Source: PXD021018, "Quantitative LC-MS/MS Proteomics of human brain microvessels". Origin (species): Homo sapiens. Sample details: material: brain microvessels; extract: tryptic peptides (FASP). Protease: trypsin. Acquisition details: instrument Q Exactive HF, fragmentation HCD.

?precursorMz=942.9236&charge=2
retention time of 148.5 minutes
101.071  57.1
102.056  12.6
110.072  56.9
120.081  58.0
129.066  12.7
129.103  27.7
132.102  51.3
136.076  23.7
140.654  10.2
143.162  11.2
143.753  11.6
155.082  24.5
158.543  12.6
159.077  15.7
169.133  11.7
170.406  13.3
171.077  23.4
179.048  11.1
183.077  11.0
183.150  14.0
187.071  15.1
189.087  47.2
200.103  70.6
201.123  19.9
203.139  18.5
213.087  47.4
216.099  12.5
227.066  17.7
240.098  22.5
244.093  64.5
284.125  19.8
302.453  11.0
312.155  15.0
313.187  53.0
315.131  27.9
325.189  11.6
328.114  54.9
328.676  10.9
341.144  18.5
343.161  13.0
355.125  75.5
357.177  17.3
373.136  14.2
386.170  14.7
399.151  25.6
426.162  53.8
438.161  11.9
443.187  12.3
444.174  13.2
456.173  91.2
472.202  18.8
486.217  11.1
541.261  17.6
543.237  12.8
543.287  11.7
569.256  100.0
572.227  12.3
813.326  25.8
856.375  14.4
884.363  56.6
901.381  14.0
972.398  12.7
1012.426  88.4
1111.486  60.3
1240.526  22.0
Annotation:
  132.102 y1 +L
  203.139 y2 +A
  213.087 b2 +DP
  328.114 b3 +D
  399.151 b4 +A
  456.173 b5 +G
  569.256 b6 +I
  813.326 b8 +DE
  884.363 b9 +A
  1012.426 b10 +Q
  1111.486 b11 +V
  1240.526 b12 +E
  313.187 y3-H2O
  438.161 b5-H2O
  541.261 a6
  244.093 internal DAG
  284.125 internal PDA
  315.131 internal QDA
  341.144 internal PDAG
  355.125 internal EQD-H2O
  357.177 internal QVE
  373.136 internal EQD
  386.170 internal DAQA
  443.187 internal QDAQ
  444.174 internal DEAQ
  472.202 internal VEQD
  101.071 imm(Q)
  102.056 imm(E)
Assignment: DPDAGIDEAQVEQDAQAL, probability 99%
Modified residues: none; Elemental formula: C77H121N21O34; Monoisotopic mass: 1883.8385 Da; Source protein: Annexin A5 (ANXA5, P08758); Residues: 162-179; Observed mass: 1883.833 Da; Termini: one end was not made by the enzyme